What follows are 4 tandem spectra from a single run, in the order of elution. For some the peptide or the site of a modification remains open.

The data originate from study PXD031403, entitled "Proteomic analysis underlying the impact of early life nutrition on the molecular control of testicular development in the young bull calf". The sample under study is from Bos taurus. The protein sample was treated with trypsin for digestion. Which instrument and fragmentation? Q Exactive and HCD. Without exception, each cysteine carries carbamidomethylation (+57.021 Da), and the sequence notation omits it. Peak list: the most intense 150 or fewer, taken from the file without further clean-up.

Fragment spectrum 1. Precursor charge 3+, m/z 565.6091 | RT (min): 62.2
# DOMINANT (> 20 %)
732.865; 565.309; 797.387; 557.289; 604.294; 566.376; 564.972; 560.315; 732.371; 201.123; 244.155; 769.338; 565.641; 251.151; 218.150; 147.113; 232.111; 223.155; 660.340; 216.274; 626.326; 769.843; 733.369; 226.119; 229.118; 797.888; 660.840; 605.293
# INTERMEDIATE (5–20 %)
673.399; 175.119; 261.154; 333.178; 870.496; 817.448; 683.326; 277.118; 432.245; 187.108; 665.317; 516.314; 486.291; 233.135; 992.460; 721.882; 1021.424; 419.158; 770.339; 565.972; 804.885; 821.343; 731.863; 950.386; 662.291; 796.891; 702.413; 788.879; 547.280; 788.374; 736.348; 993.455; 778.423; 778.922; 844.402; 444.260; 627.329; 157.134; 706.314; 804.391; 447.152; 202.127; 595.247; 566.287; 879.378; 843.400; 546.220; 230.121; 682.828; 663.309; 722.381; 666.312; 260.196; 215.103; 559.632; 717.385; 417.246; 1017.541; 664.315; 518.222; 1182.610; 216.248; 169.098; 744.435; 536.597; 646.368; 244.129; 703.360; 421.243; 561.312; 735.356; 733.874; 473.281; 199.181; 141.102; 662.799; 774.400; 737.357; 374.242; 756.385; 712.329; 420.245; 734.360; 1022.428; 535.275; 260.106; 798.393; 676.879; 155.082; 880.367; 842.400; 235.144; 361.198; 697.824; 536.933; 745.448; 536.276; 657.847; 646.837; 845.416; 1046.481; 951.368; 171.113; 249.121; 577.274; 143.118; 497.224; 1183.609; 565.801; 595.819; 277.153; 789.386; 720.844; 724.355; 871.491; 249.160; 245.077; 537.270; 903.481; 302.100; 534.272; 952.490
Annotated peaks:
147.113: y1
201.123: y2-NH3
202.127: y2-NH3 iso1
218.150: y2
333.178: y3
432.245: y4
535.275: b4
547.280: y5
604.294: y6
605.293: y6 iso1
703.360: y7
992.460: b9
993.455: b9 iso1
Putative peptide: LFHHEGGVDVGDVDAK
Est. probability: 0.90
Not ruled out: n/a
Modified residues: none

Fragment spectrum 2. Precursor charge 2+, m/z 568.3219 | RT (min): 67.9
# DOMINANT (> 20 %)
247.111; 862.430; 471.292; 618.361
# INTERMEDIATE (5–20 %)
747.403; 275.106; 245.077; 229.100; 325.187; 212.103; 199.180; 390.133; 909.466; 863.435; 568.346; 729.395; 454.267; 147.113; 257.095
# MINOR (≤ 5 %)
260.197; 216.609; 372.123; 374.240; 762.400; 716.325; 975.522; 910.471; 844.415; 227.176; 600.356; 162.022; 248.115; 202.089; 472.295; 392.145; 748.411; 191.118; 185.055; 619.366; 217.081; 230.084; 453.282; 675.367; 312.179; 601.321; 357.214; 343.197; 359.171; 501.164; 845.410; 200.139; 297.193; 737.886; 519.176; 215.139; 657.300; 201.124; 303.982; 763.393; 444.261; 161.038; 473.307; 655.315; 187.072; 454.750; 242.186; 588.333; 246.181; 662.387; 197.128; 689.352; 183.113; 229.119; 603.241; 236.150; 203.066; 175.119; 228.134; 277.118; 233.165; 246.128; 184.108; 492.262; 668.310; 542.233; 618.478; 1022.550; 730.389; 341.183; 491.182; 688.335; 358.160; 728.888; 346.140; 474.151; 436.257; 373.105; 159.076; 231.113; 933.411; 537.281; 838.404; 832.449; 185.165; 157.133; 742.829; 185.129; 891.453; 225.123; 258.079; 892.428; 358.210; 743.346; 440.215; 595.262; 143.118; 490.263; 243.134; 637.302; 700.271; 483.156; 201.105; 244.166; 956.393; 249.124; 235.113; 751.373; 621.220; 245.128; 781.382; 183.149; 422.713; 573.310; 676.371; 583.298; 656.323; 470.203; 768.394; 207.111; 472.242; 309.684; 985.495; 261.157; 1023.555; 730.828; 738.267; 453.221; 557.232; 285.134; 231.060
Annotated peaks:
147.113: y1
199.180: a2
227.176: b2
246.181: y2
374.240: b3
473.307: y5
588.333: y6
675.367: y7
676.371: y7 iso1
762.400: y8
891.453: y9-H2O
909.466: y9
910.471: y9 iso1
1022.550: y10
1023.555: y10 iso1
Putative peptide: ILFSSN[Deamidated]GGIVK
Est. probability: 0.85
Not ruled out: another sequence or form [0.15]
Modified residues: deamidation on N6

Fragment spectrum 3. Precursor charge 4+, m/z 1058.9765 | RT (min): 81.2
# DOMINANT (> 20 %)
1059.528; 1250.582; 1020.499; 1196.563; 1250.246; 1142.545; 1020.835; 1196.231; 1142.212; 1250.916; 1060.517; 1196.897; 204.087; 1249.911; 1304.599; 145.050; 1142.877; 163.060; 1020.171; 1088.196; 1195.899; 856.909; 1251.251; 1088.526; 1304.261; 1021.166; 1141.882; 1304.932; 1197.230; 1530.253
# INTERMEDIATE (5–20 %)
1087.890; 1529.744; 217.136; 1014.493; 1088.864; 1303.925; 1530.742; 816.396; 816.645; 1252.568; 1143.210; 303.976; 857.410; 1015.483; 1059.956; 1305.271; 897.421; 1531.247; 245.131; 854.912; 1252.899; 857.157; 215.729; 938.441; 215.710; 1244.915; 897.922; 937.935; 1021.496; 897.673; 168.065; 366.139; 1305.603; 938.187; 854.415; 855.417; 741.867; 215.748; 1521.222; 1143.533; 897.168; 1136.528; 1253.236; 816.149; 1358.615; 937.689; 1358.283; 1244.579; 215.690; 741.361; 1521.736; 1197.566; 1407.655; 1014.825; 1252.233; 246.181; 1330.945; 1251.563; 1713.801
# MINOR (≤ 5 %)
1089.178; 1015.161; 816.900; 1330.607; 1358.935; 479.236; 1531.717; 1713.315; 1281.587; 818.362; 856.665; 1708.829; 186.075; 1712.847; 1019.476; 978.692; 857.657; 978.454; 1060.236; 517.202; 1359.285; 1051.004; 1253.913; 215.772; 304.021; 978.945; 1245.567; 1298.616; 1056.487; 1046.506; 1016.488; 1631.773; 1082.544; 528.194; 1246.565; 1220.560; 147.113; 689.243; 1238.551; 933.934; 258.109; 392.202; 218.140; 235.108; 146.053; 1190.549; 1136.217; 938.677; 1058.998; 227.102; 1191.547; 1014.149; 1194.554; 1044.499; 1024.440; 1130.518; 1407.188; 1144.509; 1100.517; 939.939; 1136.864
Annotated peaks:
147.113: y1
217.136: a2
218.140: a2 iso1
245.131: b2
392.202: b3
479.236: b4
741.867: y14 2+
818.362: y8
854.912: y16 2+
855.417: y16 2+ iso1
933.934: y18 2+
1014.149: y28 3+
1014.493: y10
1252.233: y34 3+
1252.568: y34 3+ iso1
1252.899: y34 3+ iso2
1253.236: y34 3+ iso3
1330.607: y25-NH3 2+
1708.829: y16
Putative peptide: MLFSPEEMDLPHEQPQEAQEGTPEPLQ[Deamidated]EPVSSSESGHK
Est. probability: 0.50
Not ruled out: MLFSPEEMDLPHEQPQ[Deamidated]EAQEGTPEPLQEPVSSSESGHK [0.05]; MLFSPEEMDLPHEQ[Deamidated]PQEAQEGTPEPLQEPVSSSESGHK [0.05]; MLFSPEEMDLPHEQPQEAQ[Deamidated]EGTPEPLQEPVSSSESGHK [0.05]; another sequence or form [0.35]

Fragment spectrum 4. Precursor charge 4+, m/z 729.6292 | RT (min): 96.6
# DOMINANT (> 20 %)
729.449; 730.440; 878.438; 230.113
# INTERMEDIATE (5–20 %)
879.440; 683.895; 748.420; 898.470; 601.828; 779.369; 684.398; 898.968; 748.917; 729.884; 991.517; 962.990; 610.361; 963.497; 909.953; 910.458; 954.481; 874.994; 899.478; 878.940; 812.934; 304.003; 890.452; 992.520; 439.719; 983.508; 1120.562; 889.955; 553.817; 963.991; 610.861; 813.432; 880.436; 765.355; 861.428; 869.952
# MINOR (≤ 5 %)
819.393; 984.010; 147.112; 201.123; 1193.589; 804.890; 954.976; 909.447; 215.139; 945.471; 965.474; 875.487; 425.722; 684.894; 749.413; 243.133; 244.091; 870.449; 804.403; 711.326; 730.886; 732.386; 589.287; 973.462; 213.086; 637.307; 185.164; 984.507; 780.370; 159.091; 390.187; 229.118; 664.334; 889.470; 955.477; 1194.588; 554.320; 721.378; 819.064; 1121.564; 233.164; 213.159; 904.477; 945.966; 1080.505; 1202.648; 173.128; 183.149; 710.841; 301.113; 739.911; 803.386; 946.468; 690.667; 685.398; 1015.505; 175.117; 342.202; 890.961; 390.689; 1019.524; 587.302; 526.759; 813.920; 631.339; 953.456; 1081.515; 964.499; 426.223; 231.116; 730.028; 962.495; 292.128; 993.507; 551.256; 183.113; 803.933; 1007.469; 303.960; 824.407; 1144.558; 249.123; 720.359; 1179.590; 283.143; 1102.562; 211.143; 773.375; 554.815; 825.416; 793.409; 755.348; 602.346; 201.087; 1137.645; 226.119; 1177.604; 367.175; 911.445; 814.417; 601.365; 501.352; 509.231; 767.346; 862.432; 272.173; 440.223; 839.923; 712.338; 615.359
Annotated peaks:
175.117: y1
183.149: a2
211.143: b2
720.359: y7
839.923: b16-H2O 2+
889.470: b17-H2O 2+
889.955: b17-NH3 2+
890.452: b17-NH3 2+ iso1
890.961: b17-NH3 2+ iso2
898.470: b17 2+
898.968: b17 2+ iso1
899.478: b17 2+ iso2
904.477: y9
1015.505: y10-H2O
1120.562: y11
1121.564: y11 iso1
1179.590: b12-H2O
Putative peptide: IPPTACSLRGSGLTREVSELATASGQTR
Est. probability: 0.35
Not ruled out: another sequence or form [0.65]